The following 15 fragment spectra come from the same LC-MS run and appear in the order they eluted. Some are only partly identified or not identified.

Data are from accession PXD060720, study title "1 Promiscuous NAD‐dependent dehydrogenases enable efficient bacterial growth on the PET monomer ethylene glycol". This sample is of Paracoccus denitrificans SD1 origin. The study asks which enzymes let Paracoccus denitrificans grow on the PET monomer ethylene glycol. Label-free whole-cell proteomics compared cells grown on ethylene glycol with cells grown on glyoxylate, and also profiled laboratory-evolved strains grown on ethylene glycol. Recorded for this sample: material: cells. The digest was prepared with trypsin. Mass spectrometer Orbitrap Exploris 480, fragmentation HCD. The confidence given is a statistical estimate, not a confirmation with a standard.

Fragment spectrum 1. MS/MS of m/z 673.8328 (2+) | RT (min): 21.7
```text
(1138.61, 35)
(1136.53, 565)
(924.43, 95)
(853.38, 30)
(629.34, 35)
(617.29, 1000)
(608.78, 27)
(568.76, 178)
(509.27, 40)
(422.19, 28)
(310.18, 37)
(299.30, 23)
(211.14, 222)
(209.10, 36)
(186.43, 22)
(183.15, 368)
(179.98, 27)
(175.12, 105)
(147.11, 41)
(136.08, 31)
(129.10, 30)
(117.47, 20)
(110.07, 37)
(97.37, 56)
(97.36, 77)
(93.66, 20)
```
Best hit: LPPDATNEQAYK
Probability: 99%
Calculated monoisotopic mass: 1345.6514 Da
Backbone bonds with an ion: 6 of 11
Protein: Capsule polysaccharide export protein-like protein (Pden_1234, A1B1E5)
Position in protein: 319-330
Order taken from the database: P3-D4, A5-E8, Q9-A10
Fragment assignments:
  129.10 y1-H2O
  136.08 imm. Y
  147.11 y1
  183.15 a2
  211.14 b2
  310.18 y2
  509.27 y4
  568.76 y10++
  608.78 y11-NH3++
  617.29 y11++
  924.43 y8
  1136.53 y10

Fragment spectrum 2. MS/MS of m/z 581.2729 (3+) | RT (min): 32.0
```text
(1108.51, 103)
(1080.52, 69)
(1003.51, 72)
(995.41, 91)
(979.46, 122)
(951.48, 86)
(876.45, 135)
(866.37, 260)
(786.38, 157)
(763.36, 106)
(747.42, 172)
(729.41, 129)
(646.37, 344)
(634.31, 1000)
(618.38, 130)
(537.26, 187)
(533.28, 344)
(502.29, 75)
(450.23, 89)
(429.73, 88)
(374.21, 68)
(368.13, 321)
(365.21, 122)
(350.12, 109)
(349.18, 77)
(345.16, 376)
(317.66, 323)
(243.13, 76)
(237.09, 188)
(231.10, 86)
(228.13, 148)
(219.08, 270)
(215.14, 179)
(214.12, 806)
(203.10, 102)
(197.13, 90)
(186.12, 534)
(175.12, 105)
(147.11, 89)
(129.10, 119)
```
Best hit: RYGGVITECEPSTSSR
Probability: 90%
Protein: beta-hydroxyaspartate dehydratase (bhcB, A1B8Z2)
Position in protein: 114-129
Fragment assignments:
  175.12 y1
  197.13 int. IT-H2O
  203.10 int. TE-CO
  214.12 int. GGV
  215.14 int. IT
  231.10 int. TE
  317.66 y6++
  349.18 y3
  365.21 b7-H2O++
  374.21 b7++
  429.73 b8-H2O++
  450.23 y4
  533.28 b5
  537.26 y5
  618.38 a6
  634.31 y6
  646.37 b6
  747.42 b7
  763.36 y7
  866.37 y8
  876.45 b8
  979.46 b9
  995.41 y9
  1080.52 a10
  1108.51 b10

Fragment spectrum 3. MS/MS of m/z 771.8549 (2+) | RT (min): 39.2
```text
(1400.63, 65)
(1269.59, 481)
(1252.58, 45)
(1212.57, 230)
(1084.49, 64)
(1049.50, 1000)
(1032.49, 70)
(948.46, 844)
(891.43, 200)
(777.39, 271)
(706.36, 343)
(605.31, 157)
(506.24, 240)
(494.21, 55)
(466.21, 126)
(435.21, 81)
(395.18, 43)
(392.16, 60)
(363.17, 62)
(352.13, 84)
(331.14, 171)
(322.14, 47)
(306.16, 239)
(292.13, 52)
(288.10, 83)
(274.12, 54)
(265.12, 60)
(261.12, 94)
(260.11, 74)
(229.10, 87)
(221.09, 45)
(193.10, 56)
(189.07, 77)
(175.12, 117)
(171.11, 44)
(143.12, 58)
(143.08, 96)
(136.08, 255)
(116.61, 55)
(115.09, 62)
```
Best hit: AAMGYTGNATVAEMR
Probability: 99%
Calculated monoisotopic mass: 1541.6966 Da
Backbone bonds with an ion: 12 of 14
Protein: Inosine-5'-monophosphate dehydrogenase (guaB, A1AZL0)
Position in protein: 435-449
Order taken from the database: A12-E13
Fragment assignments:
  115.09 a2
  136.08 imm. Y
  143.08 b2
  143.12 int. VA-CO
  171.11 int. VA
  175.12 y1
  189.07 int. MG
  193.10 int. GY-CO
  221.09 int. GY
  260.11 int. AMG
  265.12 int. YT
  274.12 b3
  306.16 y2
  322.14 int. GYT
  331.14 b4
  352.13 int. MGY
  466.21 a5
  494.21 b5
  506.24 y4
  605.31 y5
  706.36 y6
  777.39 y7
  891.43 y8
  948.46 y9
  1032.49 y10-NH3
  1049.50 y10
  1212.57 y11
  1269.59 y12
  1400.63 y13

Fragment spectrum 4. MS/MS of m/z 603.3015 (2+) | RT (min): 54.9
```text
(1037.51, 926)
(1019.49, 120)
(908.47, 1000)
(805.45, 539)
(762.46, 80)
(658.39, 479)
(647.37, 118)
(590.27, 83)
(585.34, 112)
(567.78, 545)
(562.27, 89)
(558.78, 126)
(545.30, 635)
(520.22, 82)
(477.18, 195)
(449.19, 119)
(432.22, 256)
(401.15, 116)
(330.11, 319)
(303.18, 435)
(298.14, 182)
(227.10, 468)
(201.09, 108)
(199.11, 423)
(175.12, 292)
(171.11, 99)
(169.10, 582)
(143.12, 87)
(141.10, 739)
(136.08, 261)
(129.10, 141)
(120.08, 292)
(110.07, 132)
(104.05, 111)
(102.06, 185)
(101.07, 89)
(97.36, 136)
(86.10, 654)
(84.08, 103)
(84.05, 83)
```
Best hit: APECFIIEQR
Probability: 90%
Protein: Malate dehydrogenase (Oxaloacetate-decarboxylating) (NADP(+)), Phosphate acetyltransferase (Pden_0848, A1B0B6)
Position in protein: 148-157
Fragment assignments:
  84.05 imm. E-H2O
  86.10 imm. L/I
  101.07 imm. Q
  102.06 imm. E
  120.08 imm. F
  141.10 a2
  169.10 b2
  175.12 y1
  199.11 int. PE-CO
  227.10 int. PE
  298.14 b3
  303.18 y2
  330.11 int. PEC
  401.15 b4
  432.22 y3
  477.18 int. PECF
  545.30 y4
  558.78 y9-H2O++
  567.78 y9++
  590.27 int. PECFI
  658.39 y5
  805.45 y6
  908.47 y7
  1019.49 y8-H2O
  1037.51 y8

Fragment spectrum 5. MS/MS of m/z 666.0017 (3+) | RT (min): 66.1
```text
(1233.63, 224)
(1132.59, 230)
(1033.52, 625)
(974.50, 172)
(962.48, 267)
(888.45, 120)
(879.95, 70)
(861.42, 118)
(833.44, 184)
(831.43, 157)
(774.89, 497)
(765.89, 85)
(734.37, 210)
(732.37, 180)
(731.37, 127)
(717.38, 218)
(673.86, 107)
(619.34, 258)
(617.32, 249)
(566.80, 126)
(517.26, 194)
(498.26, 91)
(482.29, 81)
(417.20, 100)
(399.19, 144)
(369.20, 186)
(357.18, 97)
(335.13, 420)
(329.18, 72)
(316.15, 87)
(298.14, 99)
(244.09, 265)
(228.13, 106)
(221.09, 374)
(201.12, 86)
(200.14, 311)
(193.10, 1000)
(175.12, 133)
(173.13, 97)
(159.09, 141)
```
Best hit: GYNIDSLTVAEVDHLGHR
Probability: 99%
Calculated monoisotopic mass: 1994.9810 Da
Backbone bonds with an ion: 15 of 17
Protein: Acetolactate synthase small subunit (Pden_2170, A1B418)
Position in protein: 53-70
Order taken from the database: G1-Y2, G16-H17
Fragment assignments:
  173.13 int. SL-CO
  175.12 y1
  193.10 a2
  200.14 int. NI-CO
  201.12 int. SL
  221.09 b2
  228.13 int. NI
  298.14 int. IDS-H2O
  316.15 int. IDS
  335.13 b3
  369.20 y3
  417.20 int. DSLT
  482.29 y4
  517.26 y9++
  566.80 y10++
  617.32 y11++
  619.34 y5
  673.86 y12++
  717.38 y13++
  734.37 y6
  765.89 y14-H2O++
  774.89 y14++
  831.43 y15++
  833.44 y7
  879.95 y16-NH3++
  888.45 y16++
  962.48 y8
  1033.52 y9
  1132.59 y10
  1233.63 y11

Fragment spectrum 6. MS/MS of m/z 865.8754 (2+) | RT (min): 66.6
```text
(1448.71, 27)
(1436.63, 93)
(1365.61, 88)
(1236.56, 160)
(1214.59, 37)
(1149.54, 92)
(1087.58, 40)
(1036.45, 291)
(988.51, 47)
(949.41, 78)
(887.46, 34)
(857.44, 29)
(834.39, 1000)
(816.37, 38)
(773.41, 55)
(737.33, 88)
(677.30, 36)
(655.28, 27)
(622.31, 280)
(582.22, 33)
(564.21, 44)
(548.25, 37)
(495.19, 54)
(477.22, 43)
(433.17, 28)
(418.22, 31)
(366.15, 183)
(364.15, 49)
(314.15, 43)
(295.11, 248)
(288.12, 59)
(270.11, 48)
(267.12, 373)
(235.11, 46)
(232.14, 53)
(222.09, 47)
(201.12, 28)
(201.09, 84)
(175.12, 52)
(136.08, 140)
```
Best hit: MYAESISDPDGFWGR
Probability: 99%
Calculated monoisotopic mass: 1729.7406 Da
Backbone bonds with an ion: 12 of 14
Protein: Acetyl-coenzyme A synthetase (acsA, A1BAR9)
Position in protein: 28-42
Order taken from the database: M1-Y2, G11-F12
Fragment assignments:
  136.08 imm. Y
  175.12 y1
  201.09 int. AE
  201.12 int. SI
  232.14 y2
  235.11 int. YA
  267.12 a2
  270.11 int. PDG
  288.12 int. AES
  295.11 b2
  364.15 int. YAE
  366.15 b3
  418.22 y3
  495.19 b4
  564.21 b5-H2O
  582.22 b5
  622.31 y5
  677.30 b6-H2O
  737.33 y6
  816.37 y7-H2O
  834.39 y7
  949.41 y8
  1036.45 y9
  1236.56 y11
  1365.61 y12
  1436.63 y13
Likely also present: GAHLAM(ox)YYADEAVVVTNPEVSSVR (3+, m/z 865.42): y7 773.41, y8 887.46, y9 988.51, y10 1087.58

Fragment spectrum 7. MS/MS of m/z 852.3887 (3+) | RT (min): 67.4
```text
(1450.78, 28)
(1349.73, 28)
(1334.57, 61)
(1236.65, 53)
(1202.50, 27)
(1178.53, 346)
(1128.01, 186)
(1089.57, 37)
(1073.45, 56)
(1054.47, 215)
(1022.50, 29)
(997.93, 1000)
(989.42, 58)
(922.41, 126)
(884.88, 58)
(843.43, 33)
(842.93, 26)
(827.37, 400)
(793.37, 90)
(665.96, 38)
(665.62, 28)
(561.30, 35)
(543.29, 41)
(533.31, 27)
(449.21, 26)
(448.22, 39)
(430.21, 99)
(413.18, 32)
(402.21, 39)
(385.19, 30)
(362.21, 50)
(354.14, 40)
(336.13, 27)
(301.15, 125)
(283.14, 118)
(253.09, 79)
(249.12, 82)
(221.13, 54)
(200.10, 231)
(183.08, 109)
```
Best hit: AQTFLPEDYRPAEDEPFMNER
Probability: 90%
Calculated monoisotopic mass: 2554.1435 Da
Backbone bonds with an ion: 9 of 20
Protein: RNA polymerase-binding transcription factor DksA (dksA, A1AZG5)
Position in protein: 3-23
Order taken from the database: A1-Q2, P6-E7, Y9-R10, P11-D14, P16-R21
Fragment assignments:
  183.08 b2-NH3
  200.10 b2
  221.13 int. TF-CO
  249.12 int. TF
  283.14 b3-H2O
  301.15 b3
  362.21 int. TFL
  430.21 b4-H2O
  448.22 b4
  533.31 a5
  543.29 b5-H2O
  561.30 b5
  793.37 y6
  827.37 y13++
  884.88 y14++
  922.41 y7
  989.42 y16-NH3++
  997.93 y16++
  1054.47 y17++
  1128.01 y18++
  1178.53 y19++
  1334.57 y11

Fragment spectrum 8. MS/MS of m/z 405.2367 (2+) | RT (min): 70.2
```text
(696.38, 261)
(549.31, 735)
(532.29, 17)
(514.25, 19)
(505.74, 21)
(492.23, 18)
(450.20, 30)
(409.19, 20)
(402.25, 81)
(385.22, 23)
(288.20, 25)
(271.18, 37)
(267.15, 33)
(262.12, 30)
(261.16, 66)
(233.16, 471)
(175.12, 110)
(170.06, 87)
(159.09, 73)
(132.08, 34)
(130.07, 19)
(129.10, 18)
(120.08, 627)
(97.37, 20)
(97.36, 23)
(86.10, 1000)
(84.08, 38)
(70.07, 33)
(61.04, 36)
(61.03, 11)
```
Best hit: LFLGFGR
Probability: 75%
Fragment assignments:
  86.10 imm. L/I
  120.08 imm. F
  175.12 y1
  233.16 a2
  261.16 b2
  262.12 int. GFG
  532.29 y5-NH3
  549.31 y5
  696.38 y6

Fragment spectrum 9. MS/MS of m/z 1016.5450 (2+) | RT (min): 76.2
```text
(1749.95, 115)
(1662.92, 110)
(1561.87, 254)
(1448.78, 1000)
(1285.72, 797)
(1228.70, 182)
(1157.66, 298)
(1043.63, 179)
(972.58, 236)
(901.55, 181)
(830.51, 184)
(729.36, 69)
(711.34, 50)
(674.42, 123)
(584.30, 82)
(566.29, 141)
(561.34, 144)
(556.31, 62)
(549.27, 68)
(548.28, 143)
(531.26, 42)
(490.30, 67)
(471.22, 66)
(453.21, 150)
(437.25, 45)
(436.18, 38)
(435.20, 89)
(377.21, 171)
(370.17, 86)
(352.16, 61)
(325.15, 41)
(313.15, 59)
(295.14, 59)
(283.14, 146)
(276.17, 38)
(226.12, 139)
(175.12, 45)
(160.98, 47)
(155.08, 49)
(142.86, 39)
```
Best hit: GPQSTIYGANAAAGVIAITTR
Probability: 99%
Calculated monoisotopic mass: 2031.0749 Da
Backbone bonds with an ion: 18 of 20
Protein: TonB-dependent receptor (Pden_4382, A1BAA2)
Position in protein: 136-156
Order taken from the database: G1-P2, G14-V15
Fragment assignments:
  155.08 b2
  175.12 y1
  226.12 int. PQ
  276.17 y2
  283.14 b3
  295.14 int. PQS-H2O
  313.15 int. PQS
  352.16 b4-H2O
  370.17 b4
  377.21 y3
  453.21 b5-H2O
  471.22 b5
  490.30 y4
  556.31 a6
  561.34 y5
  566.29 b6-H2O
  584.30 b6
  674.42 y6
  729.36 b7-H2O
  830.51 y8
  901.55 y9
  972.58 y10
  1043.63 y11
  1157.66 y12
  1228.70 y13
  1285.72 y14
  1448.78 y15
  1561.87 y16
  1662.92 y17
  1749.95 y18

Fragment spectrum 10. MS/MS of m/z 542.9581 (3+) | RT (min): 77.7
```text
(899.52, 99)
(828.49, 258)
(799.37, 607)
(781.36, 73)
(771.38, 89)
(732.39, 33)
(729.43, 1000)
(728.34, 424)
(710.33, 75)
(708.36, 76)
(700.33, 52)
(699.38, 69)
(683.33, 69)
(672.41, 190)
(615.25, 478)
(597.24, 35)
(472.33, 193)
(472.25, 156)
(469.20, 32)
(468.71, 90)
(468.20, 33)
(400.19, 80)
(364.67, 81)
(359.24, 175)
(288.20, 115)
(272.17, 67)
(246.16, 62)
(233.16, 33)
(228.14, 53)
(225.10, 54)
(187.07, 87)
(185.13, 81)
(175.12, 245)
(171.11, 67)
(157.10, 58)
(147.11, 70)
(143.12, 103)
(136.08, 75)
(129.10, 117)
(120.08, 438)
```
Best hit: HSGFADLAVGEAIALR
Probability: 99%
Calculated monoisotopic mass: 1625.8526 Da
Backbone bonds with an ion: 10 of 15
Protein: Cold-shock DNA-binding protein family (Pden_0859, A1B0C7)
Position in protein: 138-153
Order taken from the database: H1-S2, G3-D6, E11-A12
Fragment assignments:
  120.08 imm. F
  129.10 int. VG-CO
  143.12 int. AV-CO
  157.10 int. VG
  171.11 int. AV
  175.12 y1
  185.13 int. LA
  187.07 int. AD
  225.10 b2
  228.14 int. AVG
  288.20 y2
  359.24 y3
  364.67 b7++
  400.19 b8++
  472.33 y4
  597.24 b6-H2O
  615.25 b6
  672.41 y6
  710.33 b7-H2O
  728.34 b7
  729.43 y7
  771.38 a8
  781.36 b8-H2O
  799.37 b8
  828.49 y8
  899.52 y9

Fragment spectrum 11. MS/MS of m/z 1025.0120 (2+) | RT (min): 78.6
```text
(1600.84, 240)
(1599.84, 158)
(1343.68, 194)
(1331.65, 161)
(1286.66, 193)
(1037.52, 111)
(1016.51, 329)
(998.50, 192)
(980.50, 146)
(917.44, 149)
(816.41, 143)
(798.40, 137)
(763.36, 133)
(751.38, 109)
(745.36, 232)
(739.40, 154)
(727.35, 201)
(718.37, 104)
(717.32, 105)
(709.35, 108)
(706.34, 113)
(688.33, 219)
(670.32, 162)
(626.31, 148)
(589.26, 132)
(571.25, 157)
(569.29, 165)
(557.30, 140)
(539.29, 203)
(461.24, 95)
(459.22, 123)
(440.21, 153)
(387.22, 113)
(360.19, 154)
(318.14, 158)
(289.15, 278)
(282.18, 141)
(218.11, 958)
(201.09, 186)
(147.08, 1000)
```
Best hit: VSISSTMGPGVSLDLGSTAAAQ
Probability: 99%
Calculated monoisotopic mass: 2048.0096 Da
Backbone bonds with an ion: 11 of 21
Protein: Large ribosomal subunit protein uL1 (rplA, A1B012)
Position in protein: 212-233
Order taken from the database: V1-S4, S5-M7, P9-G10, S12-D14, L15-S17
Fragment assignments:
  147.08 y1
  201.09 y2-NH3
  218.11 y2
  282.18 b3-H2O
  289.15 y3
  360.19 y4
  387.22 b4
  461.24 y5
  569.29 int. PGVSLD
  688.33 b7-H2O
  706.34 b7
  718.37 y8
  745.36 b8-H2O
  763.36 b8
  917.44 b10
  998.50 b11-H2O
  1016.51 b11
  1286.66 y14
  1331.65 b14
  1343.68 y15

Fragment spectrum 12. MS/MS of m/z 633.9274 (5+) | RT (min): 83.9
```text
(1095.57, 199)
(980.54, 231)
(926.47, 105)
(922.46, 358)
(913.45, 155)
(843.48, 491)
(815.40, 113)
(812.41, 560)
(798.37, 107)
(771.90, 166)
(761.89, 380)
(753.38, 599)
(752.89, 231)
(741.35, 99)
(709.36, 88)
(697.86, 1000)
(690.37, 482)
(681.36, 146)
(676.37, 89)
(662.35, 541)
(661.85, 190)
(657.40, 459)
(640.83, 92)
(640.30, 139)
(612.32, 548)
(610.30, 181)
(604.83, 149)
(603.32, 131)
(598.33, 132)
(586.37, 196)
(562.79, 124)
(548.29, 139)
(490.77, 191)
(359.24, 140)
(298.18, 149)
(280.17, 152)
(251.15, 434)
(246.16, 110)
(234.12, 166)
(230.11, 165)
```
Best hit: IHGSSGTTGKPTVVGYTQADIDHWANLIAR
Probability: 99%
Calculated monoisotopic mass: 3164.6003 Da
Backbone bonds with an ion: 21 of 29
Protein: Phenylacetate-coenzyme A ligase (Pden_4801, A1BBG8)
Position in protein: 94-123
Order taken from the database: I1-H2, G3-T7, P11-T12, N26-L27, A29-R30
Fragment assignments:
  230.11 int. TQ
  246.16 y2
  251.15 b2
  280.17 int. PTV-H2O
  298.18 int. PTV
  359.24 y3
  490.77 y8++
  548.29 y9++
  562.79 b12++
  586.37 y5
  603.32 b13-H2O++
  604.83 y10++
  612.32 b13++
  640.30 b7
  657.40 y6
  661.85 b14++
  662.35 y11++
  690.37 b15++
  697.86 y12++
  741.35 b8
  752.89 y13-H2O++
  753.38 y13-NH3++
  761.89 y13++
  771.90 b16++
  798.37 b9
  812.41 y14++
  843.48 y7
  913.45 b19-NH3++
  922.46 y16++
  926.47 b10
  980.54 y8
  1095.57 y9

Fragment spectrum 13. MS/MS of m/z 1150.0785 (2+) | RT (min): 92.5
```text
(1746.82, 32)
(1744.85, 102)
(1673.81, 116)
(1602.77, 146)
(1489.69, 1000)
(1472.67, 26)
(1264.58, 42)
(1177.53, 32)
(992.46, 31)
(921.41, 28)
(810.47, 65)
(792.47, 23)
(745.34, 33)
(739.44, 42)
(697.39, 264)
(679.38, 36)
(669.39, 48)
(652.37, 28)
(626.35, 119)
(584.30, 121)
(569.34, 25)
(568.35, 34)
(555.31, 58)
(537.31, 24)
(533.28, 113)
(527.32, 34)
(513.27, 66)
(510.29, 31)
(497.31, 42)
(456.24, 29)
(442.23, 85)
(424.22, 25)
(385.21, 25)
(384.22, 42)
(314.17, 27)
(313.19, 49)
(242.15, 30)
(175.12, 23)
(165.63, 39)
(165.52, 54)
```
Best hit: GALAEIAALPQSGQAAMADWTAR
Probability: 99%
Calculated monoisotopic mass: 2298.1427 Da
Backbone bonds with an ion: 13 of 22
Protein: Phage tail protein (Pden_1996, A1B3J4)
Position in protein: 482-504
Order taken from the database: G1-L3, P10-Q11, G13-Q14, A16-D19, W20-A22
Fragment assignments:
  175.12 y1
  242.15 b3
  313.19 b4
  314.17 int. LAE
  385.21 int. ALAE
  424.22 b5-H2O
  442.23 b5
  527.32 a6
  533.28 y4
  537.31 b6-H2O
  555.31 b6
  626.35 b7
  669.39 a8
  679.38 b8-H2O
  697.39 b8
  745.34 y14++
  792.47 b9-H2O
  810.47 b9
  921.41 y8
  992.46 y9
  1177.53 y11
  1264.58 y12
  1472.67 y14-NH3
  1489.69 y14
  1602.77 y15
  1673.81 y16
  1744.85 y17

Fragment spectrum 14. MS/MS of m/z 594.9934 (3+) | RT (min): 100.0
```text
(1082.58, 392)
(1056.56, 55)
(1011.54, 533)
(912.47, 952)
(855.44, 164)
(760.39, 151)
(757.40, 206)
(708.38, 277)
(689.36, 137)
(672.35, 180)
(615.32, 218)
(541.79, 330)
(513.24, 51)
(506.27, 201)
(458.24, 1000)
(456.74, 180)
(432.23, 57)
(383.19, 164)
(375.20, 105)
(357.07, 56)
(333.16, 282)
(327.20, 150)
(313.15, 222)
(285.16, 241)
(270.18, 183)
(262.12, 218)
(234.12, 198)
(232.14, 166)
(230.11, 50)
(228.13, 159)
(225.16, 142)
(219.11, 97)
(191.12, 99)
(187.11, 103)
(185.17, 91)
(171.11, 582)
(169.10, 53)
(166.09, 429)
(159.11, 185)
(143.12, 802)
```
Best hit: GLVGLNFAVGFLHPEGR
Probability: 99%
Calculated monoisotopic mass: 1781.9577 Da
Backbone bonds with an ion: 12 of 16
Protein: Dipeptidase AC, Metallo peptidase, MEROPS family M19 (Pden_1304, A1B1L5)
Position in protein: 251-267
Order taken from the database: G1-L2, L12-H13, P14-E15, G16-R17
Fragment assignments:
  143.12 a2
  171.11 b2
  191.12 int. FA-CO
  219.11 int. FA
  228.13 int. LN
  232.14 y2
  234.12 int. NF-CO
  262.12 int. NF
  270.18 b3
  285.16 int. GLN
  327.20 b4
  333.16 int. NFA
  375.20 int. LNF
  432.23 int. GLNF
  456.74 y8++
  458.24 y4
  506.27 y9++
  541.79 y10++
  615.32 y11++
  672.35 y12++
  708.38 y6
  757.40 y14++
  855.44 y7
  912.47 y8
  1011.54 y9
  1082.58 y10

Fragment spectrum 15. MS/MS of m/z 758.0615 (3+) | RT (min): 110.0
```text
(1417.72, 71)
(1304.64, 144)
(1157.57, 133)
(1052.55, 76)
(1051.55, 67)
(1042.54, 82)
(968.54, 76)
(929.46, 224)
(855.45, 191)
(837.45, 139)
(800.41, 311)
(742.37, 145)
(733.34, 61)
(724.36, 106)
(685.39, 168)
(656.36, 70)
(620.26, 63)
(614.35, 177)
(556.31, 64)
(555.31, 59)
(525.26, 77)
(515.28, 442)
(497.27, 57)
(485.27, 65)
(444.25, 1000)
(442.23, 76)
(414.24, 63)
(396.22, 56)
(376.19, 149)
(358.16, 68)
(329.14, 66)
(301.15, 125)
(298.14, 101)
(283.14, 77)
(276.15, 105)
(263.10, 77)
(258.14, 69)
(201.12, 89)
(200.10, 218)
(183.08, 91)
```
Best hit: AQTLAADAIIFDLEDAVAPAEK
Probability: 99%
Calculated monoisotopic mass: 2271.1634 Da
Backbone bonds with an ion: 17 of 21
Protein: Citryl-CoA lyase (Pden_0563, A1AZI1)
Position in protein: 22-43
Order taken from the database: A1-Q2, D7-A8, P19-A20, E21-K22
Fragment assignments:
  183.08 b2-NH3
  200.10 b2
  258.14 y5++
  263.10 int. FD
  276.15 y2
  283.14 b3-H2O
  298.14 int. PAE
  301.15 b3
  329.14 int. AADA
  358.16 int. DLE
  376.19 int. IFD
  396.22 b4-H2O
  414.24 b4
  444.25 y4
  485.27 b5
  497.27 y5-H2O
  515.28 y5
  556.31 b6
  614.35 y6
  685.39 y7
  724.36 b8-H2O
  742.37 b8
  800.41 y8
  837.45 b9-H2O
  855.45 b9
  929.46 y9
  968.54 b10
  1042.54 y10
  1157.57 y11
  1304.64 y12
  1417.72 y13